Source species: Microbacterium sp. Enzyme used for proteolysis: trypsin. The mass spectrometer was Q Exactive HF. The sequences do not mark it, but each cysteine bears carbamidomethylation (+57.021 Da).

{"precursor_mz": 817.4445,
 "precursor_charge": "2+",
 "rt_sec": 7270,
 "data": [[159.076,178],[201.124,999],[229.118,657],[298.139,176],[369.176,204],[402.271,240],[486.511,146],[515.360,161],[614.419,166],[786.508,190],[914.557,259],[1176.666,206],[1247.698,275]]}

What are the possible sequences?
DISAADFQTAVIALAK
Estimated probability: 0.99

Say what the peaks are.
y4 402.27, y5 515.36, y6 614.42, y8 786.51, y9 914.56, y11 1176.67, y12 1247.70, b2 229.12, b3-H2O 298.14, b4-H2O 369.18, a2 201.12, int. SA 159.08

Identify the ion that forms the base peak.
At m/z 201.124 the ion is a2, which denotes the first 2 residues (DI), charge 1+, minus CO.

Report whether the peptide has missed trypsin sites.
Count: 0.

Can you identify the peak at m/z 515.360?
The peak at m/z 515.360 belongs to y5, i.e. the last 5 residues (IALAK), charge 1+.

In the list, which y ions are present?
y4, y5, y6, y8, y9, y11 and y12.